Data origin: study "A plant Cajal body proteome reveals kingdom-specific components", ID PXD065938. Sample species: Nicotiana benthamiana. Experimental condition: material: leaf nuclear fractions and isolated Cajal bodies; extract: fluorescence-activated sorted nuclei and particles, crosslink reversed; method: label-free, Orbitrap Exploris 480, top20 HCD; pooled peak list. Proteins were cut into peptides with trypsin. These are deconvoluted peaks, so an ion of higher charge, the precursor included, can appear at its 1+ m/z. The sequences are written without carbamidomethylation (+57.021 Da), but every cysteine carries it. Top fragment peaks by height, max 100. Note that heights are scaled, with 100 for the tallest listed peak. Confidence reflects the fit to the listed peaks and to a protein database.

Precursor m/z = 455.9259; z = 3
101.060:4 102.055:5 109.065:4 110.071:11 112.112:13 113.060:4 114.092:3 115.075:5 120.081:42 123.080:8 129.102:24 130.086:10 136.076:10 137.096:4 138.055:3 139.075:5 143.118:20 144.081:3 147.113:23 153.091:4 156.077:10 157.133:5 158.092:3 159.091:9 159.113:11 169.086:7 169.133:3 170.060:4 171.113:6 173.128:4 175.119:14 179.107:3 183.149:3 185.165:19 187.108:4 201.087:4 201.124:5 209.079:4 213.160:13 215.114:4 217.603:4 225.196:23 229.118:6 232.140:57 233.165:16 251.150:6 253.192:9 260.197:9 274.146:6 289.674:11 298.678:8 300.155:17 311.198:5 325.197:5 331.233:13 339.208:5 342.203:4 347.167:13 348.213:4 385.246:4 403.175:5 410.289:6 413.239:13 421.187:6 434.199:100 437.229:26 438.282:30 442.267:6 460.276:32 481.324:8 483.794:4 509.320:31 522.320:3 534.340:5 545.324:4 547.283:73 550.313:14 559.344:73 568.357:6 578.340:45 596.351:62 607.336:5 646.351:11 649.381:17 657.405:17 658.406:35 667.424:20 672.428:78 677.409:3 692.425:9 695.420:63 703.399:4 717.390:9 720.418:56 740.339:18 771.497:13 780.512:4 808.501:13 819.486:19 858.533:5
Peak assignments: [(175.119, "y1"), (232.140, "y2"), (347.167, "y3"), (434.199, "y4"), (217.603, "y4(2+)"), (547.283, "y5"), (274.146, "y5(2+)"), (646.351, "y6"), (717.390, "y7"), (437.229, "b3"), (550.313, "b4"), (649.381, "b5"), (325.197, "b5(2+)"), (720.418, "b6"), (819.486, "b7"), (158.092, "y1-17"), (215.114, "y2-17"), (522.320, "a4"), (692.425, "a6"), (110.071, "H immonium"), (159.091, "W immonium")]
Assignment: WLHLVAVLSDGR - 99%
Modified residues: none | Monoisotopic mass: 1364.7565 Da | Precursor mass error: -0.4 ppm | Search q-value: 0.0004 | Observed mass: 1364.756 Da